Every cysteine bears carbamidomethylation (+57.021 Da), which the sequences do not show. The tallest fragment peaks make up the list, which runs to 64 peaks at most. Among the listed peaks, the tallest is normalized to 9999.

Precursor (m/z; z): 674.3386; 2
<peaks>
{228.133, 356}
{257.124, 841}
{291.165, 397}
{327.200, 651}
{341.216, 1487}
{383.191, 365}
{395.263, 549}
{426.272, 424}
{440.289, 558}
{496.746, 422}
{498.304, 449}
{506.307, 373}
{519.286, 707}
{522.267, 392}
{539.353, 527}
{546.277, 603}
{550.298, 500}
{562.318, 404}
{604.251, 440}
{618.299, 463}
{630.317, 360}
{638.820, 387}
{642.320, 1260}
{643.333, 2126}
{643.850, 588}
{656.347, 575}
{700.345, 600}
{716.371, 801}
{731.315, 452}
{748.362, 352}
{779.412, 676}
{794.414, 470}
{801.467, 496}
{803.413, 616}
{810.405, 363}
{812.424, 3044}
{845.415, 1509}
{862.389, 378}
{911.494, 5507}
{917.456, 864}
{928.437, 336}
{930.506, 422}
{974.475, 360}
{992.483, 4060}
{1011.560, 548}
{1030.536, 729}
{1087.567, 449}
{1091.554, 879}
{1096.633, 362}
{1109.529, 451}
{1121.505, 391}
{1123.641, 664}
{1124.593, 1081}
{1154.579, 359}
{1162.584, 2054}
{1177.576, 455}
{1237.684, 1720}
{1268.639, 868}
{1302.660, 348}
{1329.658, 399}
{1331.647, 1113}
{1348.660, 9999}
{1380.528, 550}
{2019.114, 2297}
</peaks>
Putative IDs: {"ANAVFEW(diox)HITK": 0.90}
Monoisotopic mass: 1346.6619 Da
Mass error: +0.6 ppm
Matched intensity: 20%
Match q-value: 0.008
Protein match: Peroxisomal multifunctional enzyme type 2 (Hsd17b4, P51660)
Protein positions: 645-655
Taxon: Mus musculus
Neutral mass: 1346.663 Da
Order not fixed by the main ion series: H8-K11
Annotated peaks:
- b3, 257.124
- y7^2, 496.746
- y4, 498.304
- y8^2, 546.277
- y10^2, 638.820
- y5, 716.371
- y6, 845.415
- y7-18, 974.475
- y7, 992.483
- y8, 1091.554
- y9, 1162.584

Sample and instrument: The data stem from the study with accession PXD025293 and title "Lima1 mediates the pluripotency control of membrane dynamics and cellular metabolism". Sample: Mus musculus. Experimental condition: treatment: proximity-dependent biotinylation of Lima1 interactors; extract: anti-biotin antibody enrichment of biotinylated peptides. Enzyme used for proteolysis: trypsin. Run on timsTOF Pro. Fragments with a clear isotope pattern were recalculated as singly charged ions.